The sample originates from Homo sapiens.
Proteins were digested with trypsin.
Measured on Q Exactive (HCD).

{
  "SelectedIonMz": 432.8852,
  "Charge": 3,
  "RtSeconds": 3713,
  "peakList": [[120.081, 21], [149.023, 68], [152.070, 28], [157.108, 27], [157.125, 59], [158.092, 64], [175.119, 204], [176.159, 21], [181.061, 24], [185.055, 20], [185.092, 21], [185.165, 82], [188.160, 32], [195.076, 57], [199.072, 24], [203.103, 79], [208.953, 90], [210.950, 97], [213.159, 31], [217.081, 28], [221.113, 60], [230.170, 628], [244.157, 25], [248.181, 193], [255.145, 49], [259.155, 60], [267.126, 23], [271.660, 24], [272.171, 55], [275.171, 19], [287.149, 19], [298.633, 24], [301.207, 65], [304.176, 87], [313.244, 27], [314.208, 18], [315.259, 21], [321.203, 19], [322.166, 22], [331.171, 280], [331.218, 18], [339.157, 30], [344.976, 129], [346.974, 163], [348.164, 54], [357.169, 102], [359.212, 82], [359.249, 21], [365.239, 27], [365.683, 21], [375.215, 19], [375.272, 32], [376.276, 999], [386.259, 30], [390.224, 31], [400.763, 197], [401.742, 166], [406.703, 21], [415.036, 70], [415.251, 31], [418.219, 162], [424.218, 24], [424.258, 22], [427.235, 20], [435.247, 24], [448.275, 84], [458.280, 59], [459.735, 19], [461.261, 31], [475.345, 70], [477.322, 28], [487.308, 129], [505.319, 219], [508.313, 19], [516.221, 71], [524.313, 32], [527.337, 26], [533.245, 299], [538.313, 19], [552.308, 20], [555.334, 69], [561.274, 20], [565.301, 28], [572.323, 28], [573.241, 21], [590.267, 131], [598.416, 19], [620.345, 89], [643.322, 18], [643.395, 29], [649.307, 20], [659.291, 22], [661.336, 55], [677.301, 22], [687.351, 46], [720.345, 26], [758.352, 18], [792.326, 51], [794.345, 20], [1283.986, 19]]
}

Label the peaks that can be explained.
immonium F at 120.081; whole tag at 230.170; y2-H2O 2+ at 244.157; b4 2+ at 267.126; b2-NH3 at 287.149; b2 at 304.176; b6 2+ at 339.157; y1-NH3 at 359.249; y1 at 376.276; a3 at 390.224; b3 at 418.219; y2-H2O at 487.308; y2 at 505.319; b4-NH3 at 516.221; b4 at 533.245; b5-NH3 at 573.241; b5 at 590.267; y3 at 620.345; a6 at 649.307; b6-H2O at 659.291; b6 at 677.301; b7 at 792.326

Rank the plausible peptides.
RFNDGSDEK[+229.1629] (very strong, 99%)

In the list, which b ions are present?
b2, b3, b4, b5, b6 and b7.

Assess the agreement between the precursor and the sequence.
The theoretical m/z is 432.8842, which gives an error of +2.2 ppm.